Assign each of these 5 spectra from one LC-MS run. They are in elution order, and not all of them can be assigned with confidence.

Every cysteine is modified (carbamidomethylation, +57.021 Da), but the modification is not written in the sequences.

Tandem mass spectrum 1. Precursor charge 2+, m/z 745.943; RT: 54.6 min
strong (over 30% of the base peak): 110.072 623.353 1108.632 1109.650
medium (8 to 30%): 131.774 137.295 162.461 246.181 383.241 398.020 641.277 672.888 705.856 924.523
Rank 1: VIQRLQGEIAHVK (90%)
Mods: none
Share of listed intensity explained: 71%
Backbone bonds with an ion: 4 of 12
Protein's organism: Homo sapiens
Fragment matches:
y2	246.181
y3	383.241
b8	924.523
b10	1108.632
b11^2	623.353
b12^2	672.888
H immonium	110.072

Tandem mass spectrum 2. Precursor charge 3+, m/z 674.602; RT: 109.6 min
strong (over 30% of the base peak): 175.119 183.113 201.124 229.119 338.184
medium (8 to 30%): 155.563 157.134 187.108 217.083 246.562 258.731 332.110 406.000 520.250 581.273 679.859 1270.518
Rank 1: not identified

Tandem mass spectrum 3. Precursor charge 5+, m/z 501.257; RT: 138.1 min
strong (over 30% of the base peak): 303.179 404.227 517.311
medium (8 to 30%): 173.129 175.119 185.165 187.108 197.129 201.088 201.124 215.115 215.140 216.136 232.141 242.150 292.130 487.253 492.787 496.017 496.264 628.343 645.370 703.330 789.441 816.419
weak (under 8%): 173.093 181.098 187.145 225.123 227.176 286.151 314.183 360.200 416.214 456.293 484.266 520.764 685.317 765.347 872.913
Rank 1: unassigned
Several fragments fit a peptide of similar m/z: SKAEAESLYQSKYEELQITAGR/5 at m/z 501.06, with y1 175.119, b2 216.136, y2 232.141, y3 303.179, y4 404.227, b4 416.214, b5 487.253, y5 517.311, y6 645.370, b7 703.330

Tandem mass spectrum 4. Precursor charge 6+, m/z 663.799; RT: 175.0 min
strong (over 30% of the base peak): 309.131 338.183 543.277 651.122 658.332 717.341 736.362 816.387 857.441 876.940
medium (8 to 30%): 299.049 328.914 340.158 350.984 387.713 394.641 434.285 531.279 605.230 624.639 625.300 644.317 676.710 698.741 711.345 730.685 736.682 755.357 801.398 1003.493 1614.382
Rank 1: unassigned

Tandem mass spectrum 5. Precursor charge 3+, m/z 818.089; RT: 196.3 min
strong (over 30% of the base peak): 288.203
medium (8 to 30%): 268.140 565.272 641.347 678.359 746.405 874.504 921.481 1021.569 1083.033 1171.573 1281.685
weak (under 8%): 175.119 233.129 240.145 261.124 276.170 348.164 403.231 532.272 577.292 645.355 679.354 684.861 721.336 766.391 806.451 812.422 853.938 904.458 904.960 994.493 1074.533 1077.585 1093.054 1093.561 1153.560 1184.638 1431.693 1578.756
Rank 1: (pyro)-QRPAEIKDYSPYFKTIEDLR (99%)
Mods: cyclisation to pyroglutamate on the N-terminus
Share of listed intensity explained: 96%
Backbone bonds with an ion: 16 of 19
Protein's organism: Homo sapiens
Fragment matches:
y1	175.119
y2	288.203
y3	403.231
y4	532.272
y5	645.355
y6	746.405
y7	874.504
y8	1021.569
y9	1184.638
y10	1281.685
y10^2	641.347
y11^2	684.861
y12^2	766.391
y18^2	1093.054
b2	268.140
b5	565.272
b6	678.359
b7	806.451
b8	921.481
b10	1171.573
b12	1431.693
b13	1578.756
b14^2	853.938
b15^2	904.458
b18^2	1083.033
b3-NH3	348.164
b10-H2O	1153.560
b10-H2O^2	577.292
a2	240.145
precursor-NH3^3	812.422
internal PY-CO	233.129
internal PY	261.124
internal FK	276.170
b15^2 M+1	904.960
y18^2 M+1	1093.561

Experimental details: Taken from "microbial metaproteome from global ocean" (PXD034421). Species: Escherichia coli. Marine planktonic community metaproteomes were collected from the Pacific, Atlantic and Southern Ocean across depths and three size fractions. The design compares size fractions and depth layers of the water column. Seawater filtered to >0.8, 0.2-0.8 and <0.2 µm fractions; urea/thiourea lysis, bead-beating, FASP trypsin digestion, C18 desalting; 90 min nanoLC gradient, Q Exactive, DDA. Sample details: material: seawater plankton. For digestion, trypsin was used. Tandem mass spectra were obtained on Q Exactive.